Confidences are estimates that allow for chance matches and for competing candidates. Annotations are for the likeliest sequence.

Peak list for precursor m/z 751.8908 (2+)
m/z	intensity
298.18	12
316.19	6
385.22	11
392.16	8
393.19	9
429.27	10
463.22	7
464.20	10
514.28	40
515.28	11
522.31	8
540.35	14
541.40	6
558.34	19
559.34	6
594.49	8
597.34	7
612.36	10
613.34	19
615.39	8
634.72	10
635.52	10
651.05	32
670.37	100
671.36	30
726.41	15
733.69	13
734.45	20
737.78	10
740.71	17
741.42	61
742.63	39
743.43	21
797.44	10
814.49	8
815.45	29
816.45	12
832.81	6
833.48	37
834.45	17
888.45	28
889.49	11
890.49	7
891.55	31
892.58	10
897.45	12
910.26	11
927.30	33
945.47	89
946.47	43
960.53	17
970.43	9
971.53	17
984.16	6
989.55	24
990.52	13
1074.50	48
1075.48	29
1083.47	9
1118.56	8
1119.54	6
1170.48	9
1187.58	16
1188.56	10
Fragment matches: 385.22 y3 +EAR(+10.01); 514.28 y4 +E; 613.34 y5 +V; 670.37 y6 +G; 741.42 y7 +A; 888.45 y8 +F; 945.47 y9 +G; 1074.50 y10 +E; 1187.58 y11 +L; 594.49 y11++; 651.05 y12++ +L; 316.19 b3 +TTL; 429.27 b4 +L; 558.34 b5 +E; 615.39 b6 +G; 833.48 b8 +FA; 890.49 b9 +G; 989.55 b10 +V; 1118.56 b11 +E; 298.18 b3-H2O; 540.35 b5-H2O; 597.34 b6-H2O; 815.45 b8-H2O; 971.53 b10-H2O; 734.45 a7; 515.28 y4 M+1; 541.40 b5-H2O M+1; 559.34 b5 M+1; 671.36 y6 M+1; 816.45 b8-H2O M+1; 834.45 b8 M+1; 889.49 y8 M+1; 946.47 y9 M+1; 990.52 b10 M+1; 1075.48 y10 M+1; 1119.54 b11 M+1; 1188.56 y11 M+1
Leading candidate: TTLLEGFAGVEEAR(+10.01)
ID confidence: 0.99
Formula: C59[13C]6H105N13[15N]4O23
Precursor error: +1.2 ppm
Measured neutral mass: 1501.767 Da
Order not shown by the fragments: E12-R14

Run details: Organism(s): Homo sapiens. The proteins had been digested by trypsin. These spectra were measured on LTQ Orbitrap Velos. Fragment masses are of low resolution, good to about 0.5 m/z.